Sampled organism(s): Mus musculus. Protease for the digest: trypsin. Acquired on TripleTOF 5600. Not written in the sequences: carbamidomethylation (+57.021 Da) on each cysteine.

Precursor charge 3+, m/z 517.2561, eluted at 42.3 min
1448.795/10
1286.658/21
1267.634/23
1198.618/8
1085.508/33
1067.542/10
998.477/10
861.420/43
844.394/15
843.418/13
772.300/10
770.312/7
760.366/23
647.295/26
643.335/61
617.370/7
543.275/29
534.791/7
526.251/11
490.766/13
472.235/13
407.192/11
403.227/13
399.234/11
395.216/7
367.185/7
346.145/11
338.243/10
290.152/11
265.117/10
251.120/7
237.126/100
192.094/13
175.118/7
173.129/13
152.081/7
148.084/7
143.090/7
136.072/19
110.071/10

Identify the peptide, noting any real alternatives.
TYSISHTLEDLDR (very high, 99%)

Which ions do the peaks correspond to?
110.071 H immonium, 175.118 y1, 237.126 a2, 251.120 y4-NH3++, 265.117 b2, 403.227 y3, 543.275 y9++, 643.335 y11++, 647.295 y5, 760.366 y6, 843.418 y7-H2O, 844.394 y7-NH3, 861.420 y7, 998.477 y8, 1085.508 y9, 1198.618 y10, 1267.634 y11-H2O